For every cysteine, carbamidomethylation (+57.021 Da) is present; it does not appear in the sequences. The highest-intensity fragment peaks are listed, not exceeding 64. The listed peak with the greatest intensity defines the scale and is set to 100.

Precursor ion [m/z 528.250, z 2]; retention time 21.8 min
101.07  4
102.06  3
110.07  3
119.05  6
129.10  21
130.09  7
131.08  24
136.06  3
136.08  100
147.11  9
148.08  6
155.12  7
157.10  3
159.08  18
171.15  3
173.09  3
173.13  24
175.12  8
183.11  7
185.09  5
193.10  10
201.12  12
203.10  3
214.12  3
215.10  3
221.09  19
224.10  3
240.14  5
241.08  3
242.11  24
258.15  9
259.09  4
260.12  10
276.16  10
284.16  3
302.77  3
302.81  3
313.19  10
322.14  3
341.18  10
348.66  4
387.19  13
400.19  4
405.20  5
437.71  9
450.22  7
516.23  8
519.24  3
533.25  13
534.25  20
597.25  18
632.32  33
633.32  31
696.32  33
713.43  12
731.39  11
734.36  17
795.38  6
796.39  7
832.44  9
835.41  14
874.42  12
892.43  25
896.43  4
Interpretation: YGTTVEEEK (confidence 0.99)
Chemical formula: C45H70N10O19
Matched intensity: 66%
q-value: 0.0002
Neutral mass: 1054.485 Da
Order not fixed by the main ion series: none
Fragment annotation: E immonium = 102.06 | y1-H2O = 129.10 | y1-NH3 = 130.09 | int. GT-CO = 131.08 | Y immonium = 136.08 | y1 = 147.11 | int. GT = 159.08 | int. TV-CO = 173.13 | int. TV-H2O = 183.11 | int. TT-H2O = 185.09 | a2 = 193.10 | int. TV = 201.12 | int. TT = 203.10 | b2 = 221.09 | int. EE-H2O = 241.08 | int. GTT-H2O = 242.11 | y2-H2O = 258.15 | int. EE = 259.09 | int. GTT = 260.12 | y2 = 276.16 | b3 = 322.14 | y3-H2O = 387.19 | y3 = 405.20 | y8-H2O++ = 437.71 | y4-H2O = 516.23 | p-H2O++ = 519.24 | y4 = 534.25 | y5 = 633.32 | y6 = 734.36 | y7 = 835.41 | y8-H2O = 874.42 | y8 = 892.43

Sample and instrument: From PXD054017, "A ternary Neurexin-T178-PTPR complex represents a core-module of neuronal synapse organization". The study covers Mus musculus and Rattus norvegicus. The digestion used trypsin. Acquired with HCD fragmentation.